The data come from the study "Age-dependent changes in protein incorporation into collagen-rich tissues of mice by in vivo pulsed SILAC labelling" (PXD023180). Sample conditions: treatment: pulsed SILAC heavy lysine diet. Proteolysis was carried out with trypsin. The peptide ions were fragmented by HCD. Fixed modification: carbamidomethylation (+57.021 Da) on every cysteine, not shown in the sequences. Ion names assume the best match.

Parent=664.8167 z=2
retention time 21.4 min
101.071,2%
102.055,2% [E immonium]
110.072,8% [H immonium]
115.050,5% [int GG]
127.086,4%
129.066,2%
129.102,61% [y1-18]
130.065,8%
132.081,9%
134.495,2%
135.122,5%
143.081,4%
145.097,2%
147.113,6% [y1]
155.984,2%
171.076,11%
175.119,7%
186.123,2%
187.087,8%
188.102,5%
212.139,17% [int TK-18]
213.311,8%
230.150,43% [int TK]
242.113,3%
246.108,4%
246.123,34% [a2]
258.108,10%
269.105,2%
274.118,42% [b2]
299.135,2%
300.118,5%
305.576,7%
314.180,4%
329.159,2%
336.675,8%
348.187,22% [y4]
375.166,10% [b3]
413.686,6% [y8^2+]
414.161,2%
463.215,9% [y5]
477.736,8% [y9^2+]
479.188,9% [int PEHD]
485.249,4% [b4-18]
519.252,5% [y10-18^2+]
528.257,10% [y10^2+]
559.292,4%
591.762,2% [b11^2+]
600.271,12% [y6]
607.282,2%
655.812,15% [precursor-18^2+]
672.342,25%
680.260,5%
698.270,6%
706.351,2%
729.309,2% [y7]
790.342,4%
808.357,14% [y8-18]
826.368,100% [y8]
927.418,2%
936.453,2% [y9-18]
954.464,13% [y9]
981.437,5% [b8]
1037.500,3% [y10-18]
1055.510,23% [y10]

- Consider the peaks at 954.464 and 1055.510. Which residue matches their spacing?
  They sit 101.046 apart, and that matches threonine (T) (residue mass 101.048).

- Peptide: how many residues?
  Peptide length = 12 residues.

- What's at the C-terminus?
  K = lysine.

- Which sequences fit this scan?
  SWTKPEHDGGSK
Conf.: 99%
Other possibilities: none found